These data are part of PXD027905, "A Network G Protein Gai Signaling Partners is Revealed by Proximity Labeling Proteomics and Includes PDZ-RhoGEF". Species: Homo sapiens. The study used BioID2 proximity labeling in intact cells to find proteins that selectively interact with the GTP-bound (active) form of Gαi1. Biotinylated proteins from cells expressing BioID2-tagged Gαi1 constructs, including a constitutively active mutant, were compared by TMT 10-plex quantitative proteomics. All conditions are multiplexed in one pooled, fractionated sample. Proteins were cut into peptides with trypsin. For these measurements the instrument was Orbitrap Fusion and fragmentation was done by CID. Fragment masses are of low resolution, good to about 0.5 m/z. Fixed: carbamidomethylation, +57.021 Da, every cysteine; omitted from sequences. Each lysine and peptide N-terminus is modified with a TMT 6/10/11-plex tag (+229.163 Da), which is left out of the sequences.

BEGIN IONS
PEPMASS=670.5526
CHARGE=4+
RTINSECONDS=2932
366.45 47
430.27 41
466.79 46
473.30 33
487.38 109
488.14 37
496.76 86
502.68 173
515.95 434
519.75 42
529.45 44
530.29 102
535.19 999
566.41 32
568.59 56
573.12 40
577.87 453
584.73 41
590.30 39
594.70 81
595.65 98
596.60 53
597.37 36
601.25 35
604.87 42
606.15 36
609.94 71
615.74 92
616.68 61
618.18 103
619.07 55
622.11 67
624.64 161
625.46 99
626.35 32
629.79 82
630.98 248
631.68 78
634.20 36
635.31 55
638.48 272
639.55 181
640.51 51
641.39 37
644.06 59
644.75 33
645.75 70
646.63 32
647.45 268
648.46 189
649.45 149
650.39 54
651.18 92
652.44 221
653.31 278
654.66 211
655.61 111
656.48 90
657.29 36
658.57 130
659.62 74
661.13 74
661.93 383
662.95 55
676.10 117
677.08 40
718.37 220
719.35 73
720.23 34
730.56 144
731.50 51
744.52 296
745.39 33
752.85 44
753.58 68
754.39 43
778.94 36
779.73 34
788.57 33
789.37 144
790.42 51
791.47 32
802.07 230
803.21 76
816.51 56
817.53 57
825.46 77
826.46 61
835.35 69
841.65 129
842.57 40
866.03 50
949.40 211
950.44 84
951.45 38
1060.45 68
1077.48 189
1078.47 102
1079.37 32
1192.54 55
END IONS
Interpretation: GKSPSDCCHN(+0.98)QCAAGCTGPR (high)
Mods: deamidation on N10
Molecular formula: C99[13C]8H173N33[15N]2O37S4
Theoretical neutral mass: 2678.1824 Da
Share of listed intensity explained: 40%
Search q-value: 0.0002
Protein's organism: Homo sapiens
Measured neutral mass: 2678.181 Da
Labelled peaks:
535.19: b10^3
577.87: b11^3
515.95: b6^2
744.52: b9^2
647.45: y6
802.07: b10^2
718.37: y7
949.40: y9
1077.48: y10
789.37: y8
676.10: b8^2
618.18: y16^3
530.29: y10-H2O^2
1078.47: y10 M+1
950.44: y9 M+1
825.46: y14^2
719.35: y7 M+1
1192.54: y11
790.42: y8 M+1
430.27: y4
590.30: y5